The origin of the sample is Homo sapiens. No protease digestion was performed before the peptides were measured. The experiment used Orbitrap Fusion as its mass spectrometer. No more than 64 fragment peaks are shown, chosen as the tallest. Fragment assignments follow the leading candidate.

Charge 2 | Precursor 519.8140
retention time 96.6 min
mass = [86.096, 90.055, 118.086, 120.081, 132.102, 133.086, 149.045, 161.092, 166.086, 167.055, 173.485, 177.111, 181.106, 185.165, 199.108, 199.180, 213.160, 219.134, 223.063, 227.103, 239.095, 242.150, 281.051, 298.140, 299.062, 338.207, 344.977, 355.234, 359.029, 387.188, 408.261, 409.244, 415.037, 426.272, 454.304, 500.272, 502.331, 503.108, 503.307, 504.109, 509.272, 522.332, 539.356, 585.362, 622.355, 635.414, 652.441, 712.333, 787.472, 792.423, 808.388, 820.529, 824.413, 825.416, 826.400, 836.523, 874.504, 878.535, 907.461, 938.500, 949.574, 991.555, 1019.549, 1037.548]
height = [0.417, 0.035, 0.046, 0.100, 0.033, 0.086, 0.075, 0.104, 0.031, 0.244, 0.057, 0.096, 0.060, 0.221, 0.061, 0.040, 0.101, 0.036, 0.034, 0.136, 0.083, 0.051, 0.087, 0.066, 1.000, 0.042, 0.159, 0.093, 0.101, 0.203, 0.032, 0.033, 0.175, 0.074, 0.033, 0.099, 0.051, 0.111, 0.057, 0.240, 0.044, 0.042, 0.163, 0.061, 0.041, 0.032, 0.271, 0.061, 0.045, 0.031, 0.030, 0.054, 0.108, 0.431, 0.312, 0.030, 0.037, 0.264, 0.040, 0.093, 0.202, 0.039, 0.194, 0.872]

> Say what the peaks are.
{"y1 +A": 90.055, "y2 +A": 161.092, "y4 +PE": 387.188, "y5 +L": 500.272, "b2 +QL": 242.150, "b3 +L": 355.234, "b4 +A": 426.272, "b5 +I": 539.356, "b6 +L": 652.441, "b8 +PE": 878.535, "b9 +A": 949.574, "b3-NH3": 338.207, "b4-H2O": 408.261, "b4-NH3": 409.244, "b5-NH3": 522.332, "b6-NH3": 635.414, "internal-PEA": 298.140, "imm(L/I)": 86.096}

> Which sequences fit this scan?
#1 QLLAILPEAA (very strong)